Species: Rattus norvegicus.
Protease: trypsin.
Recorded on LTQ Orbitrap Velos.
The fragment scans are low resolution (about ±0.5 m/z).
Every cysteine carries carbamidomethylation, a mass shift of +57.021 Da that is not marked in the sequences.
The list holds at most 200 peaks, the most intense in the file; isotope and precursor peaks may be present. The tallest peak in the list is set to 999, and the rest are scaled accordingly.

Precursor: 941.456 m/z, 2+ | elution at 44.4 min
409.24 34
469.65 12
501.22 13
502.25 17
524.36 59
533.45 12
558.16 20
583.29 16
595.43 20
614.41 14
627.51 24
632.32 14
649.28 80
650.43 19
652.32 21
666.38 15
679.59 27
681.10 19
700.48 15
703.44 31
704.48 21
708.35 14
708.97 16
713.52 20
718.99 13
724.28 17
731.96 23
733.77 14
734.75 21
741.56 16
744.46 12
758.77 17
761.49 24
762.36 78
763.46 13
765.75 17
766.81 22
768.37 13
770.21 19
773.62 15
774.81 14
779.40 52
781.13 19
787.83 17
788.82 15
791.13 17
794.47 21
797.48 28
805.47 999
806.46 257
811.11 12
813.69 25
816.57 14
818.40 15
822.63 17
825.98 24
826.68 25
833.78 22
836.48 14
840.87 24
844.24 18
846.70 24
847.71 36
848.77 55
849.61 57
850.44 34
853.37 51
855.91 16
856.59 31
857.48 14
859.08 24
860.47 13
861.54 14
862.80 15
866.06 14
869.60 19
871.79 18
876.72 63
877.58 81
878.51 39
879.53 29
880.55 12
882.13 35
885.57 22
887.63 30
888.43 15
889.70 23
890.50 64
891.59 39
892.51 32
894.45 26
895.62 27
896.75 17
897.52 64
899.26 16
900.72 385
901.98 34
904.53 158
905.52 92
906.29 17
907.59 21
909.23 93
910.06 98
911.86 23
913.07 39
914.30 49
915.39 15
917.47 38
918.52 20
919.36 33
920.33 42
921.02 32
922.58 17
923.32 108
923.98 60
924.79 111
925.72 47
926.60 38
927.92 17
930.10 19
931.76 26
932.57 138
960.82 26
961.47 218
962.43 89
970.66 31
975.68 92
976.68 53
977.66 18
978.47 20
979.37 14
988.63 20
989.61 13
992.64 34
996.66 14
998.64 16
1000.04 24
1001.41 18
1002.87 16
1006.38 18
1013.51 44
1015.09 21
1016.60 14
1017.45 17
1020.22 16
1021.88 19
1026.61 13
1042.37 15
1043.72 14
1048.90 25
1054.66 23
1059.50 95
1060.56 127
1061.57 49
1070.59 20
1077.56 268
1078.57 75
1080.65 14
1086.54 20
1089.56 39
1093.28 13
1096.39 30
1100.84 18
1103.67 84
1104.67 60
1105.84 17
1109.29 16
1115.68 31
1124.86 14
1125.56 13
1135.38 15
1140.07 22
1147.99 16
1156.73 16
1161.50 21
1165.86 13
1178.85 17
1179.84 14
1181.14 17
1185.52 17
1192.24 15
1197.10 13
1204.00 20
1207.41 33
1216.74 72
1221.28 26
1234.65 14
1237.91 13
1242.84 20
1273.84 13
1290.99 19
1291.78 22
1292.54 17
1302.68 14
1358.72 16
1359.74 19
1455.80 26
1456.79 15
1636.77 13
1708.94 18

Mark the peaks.
y3	409.24
y4	524.36
b6-NH3	649.28
b6-NH3 isotope	650.43
b7-NH3	762.36
b7-NH3 isotope	763.46
b7	779.40
y7	805.47
y7 isotope	806.46
y16++	877.58
b8-NH3	890.50
b8-NH3 isotope	891.59
y8	904.53
y8 isotope	905.52
b8	907.59
precursor-H2O++	932.57
b9-NH3	961.47
b9-NH3 isotope	962.43
y9	975.68
y9 isotope	976.68
b10-H2O	1059.50
b10-NH3	1060.56
b10-NH3 isotope	1061.57
b10	1077.56
b10 isotope	1078.57
y10	1103.67
y10 isotope	1104.67
y11	1216.74
b14-H2O	1455.80
b14-H2O isotope	1456.79

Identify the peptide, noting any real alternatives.
QGFGEM(ox)LQAVPLADSFR (prob. 90%)

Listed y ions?
y3, y4, y7, y8, y9, y10, y11 and y16.

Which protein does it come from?
DNA repair nuclease/redox regulator APEX1 (Apex1, P43138), residues 237 to 253.

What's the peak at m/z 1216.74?
m/z 1216.74 corresponds to y11, i.e. the last 11 residues (LQAVPLADSFR), charge 1+.